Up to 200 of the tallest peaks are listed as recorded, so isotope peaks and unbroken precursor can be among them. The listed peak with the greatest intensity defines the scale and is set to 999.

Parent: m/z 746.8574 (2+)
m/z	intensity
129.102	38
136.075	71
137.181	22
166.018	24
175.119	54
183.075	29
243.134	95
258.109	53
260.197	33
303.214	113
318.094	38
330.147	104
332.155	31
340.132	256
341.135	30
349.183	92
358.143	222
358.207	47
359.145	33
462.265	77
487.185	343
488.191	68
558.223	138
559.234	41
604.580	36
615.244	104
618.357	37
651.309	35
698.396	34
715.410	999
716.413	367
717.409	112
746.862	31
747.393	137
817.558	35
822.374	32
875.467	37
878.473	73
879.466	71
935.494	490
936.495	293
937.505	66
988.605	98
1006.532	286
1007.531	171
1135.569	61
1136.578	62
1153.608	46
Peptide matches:
1. C[Pyro-carbamidomethyl]TIEAGYPGVLSSR	70%
2. something unlisted	30%
Observed mass: 1491.700 Da
Fragment matches: y(1) at 175.119, y(3) at 349.183, y(4) at 462.265, y(6) at 618.357, y(7) at 715.410, y(7)++ at 358.207, y(8) at 878.473, y(9) at 935.494, y(10) at 1006.532, y(11) at 1135.569, b(3) at 358.143, b(4) at 487.185, b(5) at 558.223, b(6) at 615.244, y(3)-NH3 at 332.155, b(3)-H2O at 340.132, a(3) at 330.147, precursor++ at 746.862, IE internal at 243.134, EAG internal at 258.109, Imm-Y at 136.075, b(3)-H2O iso1 at 341.135, b(3) iso1 at 359.145, b(4) iso1 at 488.191, y(7) iso1 at 716.413, y(9) iso1 at 936.495, y(9) iso2 at 937.505, y(10) iso1 at 1007.531, y(11) iso1 at 1136.578

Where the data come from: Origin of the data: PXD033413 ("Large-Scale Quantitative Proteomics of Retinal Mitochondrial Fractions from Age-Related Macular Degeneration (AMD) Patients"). The sample is from Homo sapiens. Conditions of this sample: material: retinal pigment epithelium, organelle-enriched fraction; clinical group: no AMD (Minnesota Grading System stage 1). Proteolysis was carried out with trypsin. The data come from Orbitrap Fusion Lumos.